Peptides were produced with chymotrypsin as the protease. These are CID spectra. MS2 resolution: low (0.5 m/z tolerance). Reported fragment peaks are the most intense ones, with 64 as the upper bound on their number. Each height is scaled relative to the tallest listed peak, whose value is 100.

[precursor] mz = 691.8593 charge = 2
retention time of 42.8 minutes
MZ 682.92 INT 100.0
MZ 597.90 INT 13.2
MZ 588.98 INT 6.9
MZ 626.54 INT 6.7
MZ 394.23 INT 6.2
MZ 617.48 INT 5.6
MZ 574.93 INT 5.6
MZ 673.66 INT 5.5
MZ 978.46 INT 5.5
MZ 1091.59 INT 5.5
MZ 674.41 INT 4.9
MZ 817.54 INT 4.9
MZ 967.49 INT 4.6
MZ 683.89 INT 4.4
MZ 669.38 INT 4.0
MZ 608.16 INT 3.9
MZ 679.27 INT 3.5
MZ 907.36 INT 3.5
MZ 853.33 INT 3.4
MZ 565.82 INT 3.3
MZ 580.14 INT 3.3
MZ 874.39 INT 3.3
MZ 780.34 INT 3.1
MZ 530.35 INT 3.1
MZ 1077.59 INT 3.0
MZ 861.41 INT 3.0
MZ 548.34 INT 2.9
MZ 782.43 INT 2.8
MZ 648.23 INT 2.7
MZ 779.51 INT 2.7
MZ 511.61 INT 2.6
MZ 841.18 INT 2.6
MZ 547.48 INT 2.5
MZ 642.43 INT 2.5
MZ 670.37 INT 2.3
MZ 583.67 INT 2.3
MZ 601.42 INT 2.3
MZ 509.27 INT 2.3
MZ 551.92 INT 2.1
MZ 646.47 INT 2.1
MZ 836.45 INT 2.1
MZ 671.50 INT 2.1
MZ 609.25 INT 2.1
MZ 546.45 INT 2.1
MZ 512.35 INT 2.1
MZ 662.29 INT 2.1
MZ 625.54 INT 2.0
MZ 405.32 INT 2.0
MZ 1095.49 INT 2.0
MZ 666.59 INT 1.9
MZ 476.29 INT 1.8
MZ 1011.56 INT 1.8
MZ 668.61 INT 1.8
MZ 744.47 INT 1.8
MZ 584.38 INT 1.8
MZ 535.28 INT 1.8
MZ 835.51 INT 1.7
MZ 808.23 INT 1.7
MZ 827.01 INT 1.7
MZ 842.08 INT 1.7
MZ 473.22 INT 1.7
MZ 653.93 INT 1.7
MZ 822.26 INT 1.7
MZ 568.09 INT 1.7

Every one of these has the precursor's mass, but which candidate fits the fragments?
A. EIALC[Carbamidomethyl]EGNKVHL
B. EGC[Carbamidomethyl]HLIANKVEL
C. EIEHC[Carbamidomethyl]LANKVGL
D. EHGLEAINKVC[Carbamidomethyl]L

The peptide is EIEHC[Carbamidomethyl]LANKVGL (C).

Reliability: high
Ion assignments:
530.35,y5
601.42,y6
874.39,y8
509.27,b4
669.38,b5
782.43,b6
853.33,b7
967.49,b8
597.90,b10(2+)
512.35,y5-H2O
1077.59,b9-H2O
682.92,p-H2O(2+)
670.37,b5 13C